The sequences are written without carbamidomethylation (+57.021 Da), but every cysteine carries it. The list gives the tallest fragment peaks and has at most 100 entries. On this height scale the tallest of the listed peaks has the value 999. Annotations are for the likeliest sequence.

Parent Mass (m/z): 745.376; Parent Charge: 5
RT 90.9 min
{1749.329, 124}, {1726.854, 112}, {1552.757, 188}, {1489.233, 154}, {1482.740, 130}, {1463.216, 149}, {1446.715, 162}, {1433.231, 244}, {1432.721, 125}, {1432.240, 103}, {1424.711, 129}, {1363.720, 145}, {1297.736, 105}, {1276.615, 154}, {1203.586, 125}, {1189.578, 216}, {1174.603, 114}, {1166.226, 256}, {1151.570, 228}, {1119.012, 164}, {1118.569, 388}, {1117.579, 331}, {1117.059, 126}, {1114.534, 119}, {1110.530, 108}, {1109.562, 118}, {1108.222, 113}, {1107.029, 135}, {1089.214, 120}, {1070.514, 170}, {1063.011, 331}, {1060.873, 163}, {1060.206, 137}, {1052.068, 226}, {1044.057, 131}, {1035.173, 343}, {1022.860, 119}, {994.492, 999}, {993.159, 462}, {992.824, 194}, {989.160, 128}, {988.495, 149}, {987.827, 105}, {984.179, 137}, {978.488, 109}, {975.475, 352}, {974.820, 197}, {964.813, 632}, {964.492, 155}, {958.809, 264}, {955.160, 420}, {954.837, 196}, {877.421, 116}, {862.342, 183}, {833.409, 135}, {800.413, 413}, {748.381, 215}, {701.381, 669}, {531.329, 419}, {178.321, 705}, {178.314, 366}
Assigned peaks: 531.33 [c5+], 748.38 [c7+], 800.41 [c15++], 862.34 [z8+], 877.42 [c8+], 954.84 [c26+++], 988.50 [b9+], 992.82 [z27+++], 993.16 [z27+++ isotope], 1060.21 [c29+++], 1063.01 [z19++], 1089.21 [c30+++], 1108.22 [c31+++], 1114.53 [y20++]
Ranked matches:
  VLGPFCGEKAPEPISTQSHSVLILFHSDNSGENR: good
Modified residues: only the fixed ones | Elemental formula: C162H252N46O53S | Explained intensity: 23% | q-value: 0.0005 | Protein match: Mannan-binding lectin serine protease 1 (MASP1, P48740) | Protein's organism: Homo sapiens | Neutral mass: 3721.844 Da

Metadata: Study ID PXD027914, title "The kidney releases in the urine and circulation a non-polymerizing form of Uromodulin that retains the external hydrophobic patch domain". Species of origin: Homo sapiens. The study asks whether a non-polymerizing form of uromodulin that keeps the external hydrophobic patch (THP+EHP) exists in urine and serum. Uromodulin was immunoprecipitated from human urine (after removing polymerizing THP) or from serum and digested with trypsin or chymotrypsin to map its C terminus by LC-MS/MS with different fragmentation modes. Conditions of this sample: method: Orbitrap Fusion Lumos, trypsin digest, EThcD. Proteolysis was carried out with trypsin. Peptides were fragmented with EThcD.